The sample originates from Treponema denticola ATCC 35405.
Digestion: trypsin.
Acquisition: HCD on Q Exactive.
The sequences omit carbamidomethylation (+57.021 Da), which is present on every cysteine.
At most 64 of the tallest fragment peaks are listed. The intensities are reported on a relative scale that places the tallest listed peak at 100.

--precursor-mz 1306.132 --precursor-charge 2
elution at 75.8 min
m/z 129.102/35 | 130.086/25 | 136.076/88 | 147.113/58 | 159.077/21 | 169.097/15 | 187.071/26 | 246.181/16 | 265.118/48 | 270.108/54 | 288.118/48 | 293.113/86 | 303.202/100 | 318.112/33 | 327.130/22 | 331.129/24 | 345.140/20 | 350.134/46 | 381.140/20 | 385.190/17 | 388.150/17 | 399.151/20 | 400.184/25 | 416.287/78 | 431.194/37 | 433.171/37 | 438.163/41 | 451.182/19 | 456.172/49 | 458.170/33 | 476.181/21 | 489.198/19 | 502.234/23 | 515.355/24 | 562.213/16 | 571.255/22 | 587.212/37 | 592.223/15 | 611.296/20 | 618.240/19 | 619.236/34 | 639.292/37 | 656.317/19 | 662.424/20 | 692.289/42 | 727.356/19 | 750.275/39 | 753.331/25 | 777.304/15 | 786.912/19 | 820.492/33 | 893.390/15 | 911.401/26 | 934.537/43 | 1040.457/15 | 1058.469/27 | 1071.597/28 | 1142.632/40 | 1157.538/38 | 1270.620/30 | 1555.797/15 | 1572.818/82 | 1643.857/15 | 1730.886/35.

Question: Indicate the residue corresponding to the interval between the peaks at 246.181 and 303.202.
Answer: The peaks are 57.021 apart, matching glycine (G) with residue mass 57.021.

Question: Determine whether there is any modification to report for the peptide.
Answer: No, none to report.

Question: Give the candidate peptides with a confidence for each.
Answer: YEGTEGMISAPAFDAHNGTFVIGVK
How sure: confident

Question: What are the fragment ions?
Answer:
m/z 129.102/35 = y1-H2O | 130.086/25 = y1-NH3 | 136.076/88 = Imm-Y | 147.113/58 = y1 | 159.077/21 = int(GT) | 169.097/15 = int(AP) | 187.071/26 = int(EG) | 246.181/16 = y2 | 265.118/48 = a2 | 270.108/54 = int(EGT-H2O) | 288.118/48 = int(EGT) | 293.113/86 = b2 | 303.202/100 = y3 | 318.112/33 = int(EGM) | 327.130/22 = ? | 331.129/24 = ? | 345.140/20 = int(GTEG) | 350.134/46 = b3 | 381.140/20 = ? | 385.190/17 = ? | 388.150/17 = ? | 399.151/20 = ? | 400.184/25 = ? | 416.287/78 = y4 | 431.194/37 = int(EGMI) | 433.171/37 = b4-H2O | 438.163/41 = ? | 451.182/19 = b4 | 456.172/49 = ? | 458.170/33 = ? | 476.181/21 = ? | 489.198/19 = ? | 502.234/23 = ? | 515.355/24 = y5 | 562.213/16 = b5-H2O | 571.255/22 = ? | 587.212/37 = ? | 592.223/15 = ? | 611.296/20 = ? | 618.240/19 = ? | 619.236/34 = b6-H2O | 639.292/37 = int(PAFDAH) | 656.317/19 = ? | 662.424/20 = y6 | 692.289/42 = ? | 727.356/19 = ? | 750.275/39 = b7-H2O | 753.331/25 = ? | 777.304/15 = ? | 786.912/19 = y15++ | 820.492/33 = y8 | 893.390/15 = ? | 911.401/26 = ? | 934.537/43 = y9 | 1040.457/15 = ? | 1058.469/27 = ? | 1071.597/28 = y10 | 1142.632/40 = y11 | 1157.538/38 = ? | 1270.620/30 = ? | 1555.797/15 = y15-NH3 | 1572.818/82 = y15 | 1643.857/15 = y16 | 1730.886/35 = y17.